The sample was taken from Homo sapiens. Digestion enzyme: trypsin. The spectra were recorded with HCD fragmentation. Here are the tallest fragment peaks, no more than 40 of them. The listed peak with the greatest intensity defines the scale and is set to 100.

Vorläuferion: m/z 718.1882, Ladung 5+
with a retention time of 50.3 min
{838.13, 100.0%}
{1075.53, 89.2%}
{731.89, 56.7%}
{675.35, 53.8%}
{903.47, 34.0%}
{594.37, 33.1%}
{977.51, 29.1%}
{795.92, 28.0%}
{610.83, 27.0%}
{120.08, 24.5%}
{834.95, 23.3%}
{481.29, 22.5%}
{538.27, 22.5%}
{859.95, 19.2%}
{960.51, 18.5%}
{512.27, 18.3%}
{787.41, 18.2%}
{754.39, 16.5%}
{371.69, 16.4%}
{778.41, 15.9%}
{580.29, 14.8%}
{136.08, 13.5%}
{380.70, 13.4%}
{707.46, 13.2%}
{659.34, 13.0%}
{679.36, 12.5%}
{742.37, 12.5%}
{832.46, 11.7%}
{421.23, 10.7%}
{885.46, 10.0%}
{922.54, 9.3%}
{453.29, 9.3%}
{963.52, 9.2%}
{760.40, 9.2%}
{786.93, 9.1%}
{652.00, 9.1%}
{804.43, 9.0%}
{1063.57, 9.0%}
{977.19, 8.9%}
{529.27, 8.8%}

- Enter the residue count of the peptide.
  Peptide length = 31 residues.

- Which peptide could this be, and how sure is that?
  ARHFFTVTDPRNLLLSGAQLEASRNIVQNYR (very strong, 99%)

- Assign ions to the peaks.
  y4 at 580.29 | y5 at 679.36 | y10²⁺ at 610.83 | y11²⁺ at 675.35 | y12²⁺ at 731.89 | y13²⁺ at 795.92 | y15²⁺ at 859.95 | y16²⁺ at 903.47 | y22³⁺ at 838.13 | b4 at 512.27 | b5 at 659.34 | b6 at 760.40 | b6²⁺ at 380.70 | b8 at 960.51 | b9 at 1075.53 | b9²⁺ at 538.27 | b13²⁺ at 778.41 | b14²⁺ at 834.95 | b17²⁺ at 963.52 | y13-H2O²⁺ at 786.93 | y13-NH3²⁺ at 787.41 | b6-H2O at 742.37 | b6-H2O²⁺ at 371.69 | b7-H2O²⁺ at 421.23 | b9-H2O²⁺ at 529.27 | PRNL internal at 481.29 | PRNLL internal at 594.37 | PRNLLL internal at 707.46 | imm. F at 120.08 | imm. Y at 136.08

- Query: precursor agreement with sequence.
  Taking 718.1856 as the calculated m/z, the error equals +3.6 ppm.